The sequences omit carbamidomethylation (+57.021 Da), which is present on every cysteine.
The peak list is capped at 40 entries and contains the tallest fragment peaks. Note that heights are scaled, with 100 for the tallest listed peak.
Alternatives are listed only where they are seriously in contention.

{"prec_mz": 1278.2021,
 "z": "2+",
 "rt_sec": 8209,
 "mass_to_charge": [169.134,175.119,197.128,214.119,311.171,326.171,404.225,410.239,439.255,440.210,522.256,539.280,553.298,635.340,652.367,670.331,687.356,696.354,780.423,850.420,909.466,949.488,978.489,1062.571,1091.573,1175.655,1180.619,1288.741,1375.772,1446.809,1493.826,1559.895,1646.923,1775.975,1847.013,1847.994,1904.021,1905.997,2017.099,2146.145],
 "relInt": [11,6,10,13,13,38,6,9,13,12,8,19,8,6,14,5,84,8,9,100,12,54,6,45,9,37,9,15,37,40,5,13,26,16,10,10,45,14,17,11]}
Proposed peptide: VNPVEIGAESLASLLIVYPWTQR
Assignment confidence: 99%
Next best: none
Mods: none; Formula: C118H187N29O34; Monoisotopic mass: 2554.3795 Da; Share of listed intensity explained: 95%; Bonds covered: 19 of 22; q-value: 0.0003; Residues whose order the peaks leave open: V1-N2, P19-W20, T21-Q22
Peak identities: 169.134 int PV-CO, 175.119 y1, 197.128 int PV, 214.119 b2, 311.171 b3, 326.171 int PVE, 404.225 y3, 410.239 b4, 439.255 int PVEI, 440.210 int NPVE, 522.256 b5-NH3, 539.280 b5, 635.340 b6-NH3, 652.367 b6, 670.331 y5-NH3, 687.356 y5, 780.423 b8, 850.420 y6, 909.466 b9, 949.488 y7, 978.489 b10-H2O, 1062.571 y8, 1091.573 b11-H2O, 1175.655 y9, 1180.619 b12, 1288.741 y10, 1375.772 y11, 1446.809 y12, 1493.826 b15, 1559.895 y13, 1646.923 y14, 1775.975 y15, 1847.013 y16, 1904.021 y17, 2017.099 y18, 2146.145 y19

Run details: The sample was taken from Rattus norvegicus. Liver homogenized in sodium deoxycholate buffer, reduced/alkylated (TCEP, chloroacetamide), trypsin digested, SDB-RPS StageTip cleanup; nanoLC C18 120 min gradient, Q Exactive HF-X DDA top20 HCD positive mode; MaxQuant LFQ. Sample conditions: strain: Sprague-Dawley; material: liver; treatment: none (standard diet alone); dose: 0 mg/kg body weight; medium: standard diet; time: 12 weeks. The enzyme used for digestion was trypsin. Fragmented by HCD.